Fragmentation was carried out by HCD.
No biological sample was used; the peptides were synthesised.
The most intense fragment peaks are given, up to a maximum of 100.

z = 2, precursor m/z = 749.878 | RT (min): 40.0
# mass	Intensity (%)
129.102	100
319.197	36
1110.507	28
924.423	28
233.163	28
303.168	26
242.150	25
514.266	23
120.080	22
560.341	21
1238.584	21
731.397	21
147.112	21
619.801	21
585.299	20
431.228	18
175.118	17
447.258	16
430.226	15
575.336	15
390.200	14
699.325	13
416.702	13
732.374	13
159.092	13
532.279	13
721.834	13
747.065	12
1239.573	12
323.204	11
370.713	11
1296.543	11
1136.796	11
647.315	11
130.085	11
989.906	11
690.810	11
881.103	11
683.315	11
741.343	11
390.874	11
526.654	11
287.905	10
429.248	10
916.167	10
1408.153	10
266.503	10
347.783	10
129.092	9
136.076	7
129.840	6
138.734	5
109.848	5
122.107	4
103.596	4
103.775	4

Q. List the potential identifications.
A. FIKWYNAWNEK 99%

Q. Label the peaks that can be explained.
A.
y1-H2O: 129.102
y8: 1110.507
y7: 924.423
a2: 233.163
immonium F: 120.080
y9: 1238.584
y1: 147.112
y9++: 619.801
b4: 575.336
y3: 390.200
immonium W: 159.092
y5: 647.315
y1-NH3: 130.085
immonium Y: 136.076

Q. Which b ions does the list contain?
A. b4.

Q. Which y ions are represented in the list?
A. y1, y3, y5, y7, y8 and y9.

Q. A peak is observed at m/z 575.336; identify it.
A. mz=575.336; ion=b4; description=the first 4 residues (FIKW), charge 1+